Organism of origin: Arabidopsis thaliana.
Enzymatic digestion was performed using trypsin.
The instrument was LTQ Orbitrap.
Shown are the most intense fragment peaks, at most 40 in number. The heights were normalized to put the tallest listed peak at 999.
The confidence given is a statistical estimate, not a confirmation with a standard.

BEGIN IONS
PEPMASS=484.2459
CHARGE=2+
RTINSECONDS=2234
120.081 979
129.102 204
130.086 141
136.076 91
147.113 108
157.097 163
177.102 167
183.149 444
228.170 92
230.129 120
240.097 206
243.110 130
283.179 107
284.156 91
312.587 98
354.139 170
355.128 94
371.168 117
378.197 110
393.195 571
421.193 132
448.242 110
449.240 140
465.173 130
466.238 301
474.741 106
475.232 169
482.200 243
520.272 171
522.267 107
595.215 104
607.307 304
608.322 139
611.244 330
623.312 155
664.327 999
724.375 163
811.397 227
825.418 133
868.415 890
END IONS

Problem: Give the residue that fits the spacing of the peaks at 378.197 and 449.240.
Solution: The match is alanine (A): gap 71.043, residue mass 71.037.

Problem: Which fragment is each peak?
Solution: 147.11 (y1 +K) | 378.20 (y4 +SGS) | 449.24 (y5 +A) | 520.27 (y6 +A) | 607.31 (y7 +S) | 664.33 (y8 +G) | 811.40 (y9 +F) | 868.42 (y10 +G) | 157.10 (b2 +VG) | 130.09 (y1-NH3) | 129.10 (a2) | 120.08 (F immonium)

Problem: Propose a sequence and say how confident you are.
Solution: VGFGSAASGSK
Match confidence: near certain, 99%
Not ruled out: none close